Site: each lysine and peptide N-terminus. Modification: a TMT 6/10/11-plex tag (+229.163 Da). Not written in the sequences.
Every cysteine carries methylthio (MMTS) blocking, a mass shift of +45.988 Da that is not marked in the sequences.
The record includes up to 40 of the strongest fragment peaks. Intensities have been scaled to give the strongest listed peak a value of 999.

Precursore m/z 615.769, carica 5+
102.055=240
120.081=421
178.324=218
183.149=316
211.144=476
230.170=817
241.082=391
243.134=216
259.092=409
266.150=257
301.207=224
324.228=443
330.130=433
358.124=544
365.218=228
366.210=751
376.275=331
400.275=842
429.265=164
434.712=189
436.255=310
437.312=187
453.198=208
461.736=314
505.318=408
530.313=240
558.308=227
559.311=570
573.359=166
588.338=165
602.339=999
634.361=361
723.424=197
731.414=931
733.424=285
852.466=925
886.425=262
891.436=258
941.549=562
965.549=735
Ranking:
1) AVPPEEIPPAVAPSIPLLLPLPEEK [90%]
Modifications: only the fixed ones
Calculated monoisotopic mass: 3073.8085 Da
Explained intensity: 55%
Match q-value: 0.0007
Protein match: Titin (Ttn, A2ASS6)
Position in protein: 9839-9863
Protein's organism: Mus musculus
Measured neutral mass: 3073.809 Da
Order taken from the database: P3-E5, P8-L19, P20-L21
Fragment annotation: 102.055: imm. E, 230.170: tag ion, 266.150: internal PPA, 301.207: b1, 324.228: internal IPL, 365.218: internal PPAV, 366.210: y4^2+, 376.275: y1, 400.275: b2, 436.255: internal PPAVA, 437.312: internal IPLL, 453.198: internal PPEE, 505.318: y2, 634.361: y3, 723.424: b5, 731.414: y4, 852.466: b6, 941.549: y6, 965.549: b7

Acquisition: The sample was prepared from Mus musculus. Conditions of this sample: strain: C57BL/6J; material: quadriceps muscle; extract: TiO2 phosphopeptide enrichment (acetyl-lysine flow-through); sex: female; mixed groups: young, aged, aged + Corylin, pooled reference. The peptides come from proteins digested with trypsin. These spectra were measured on Orbitrap Fusion Lumos.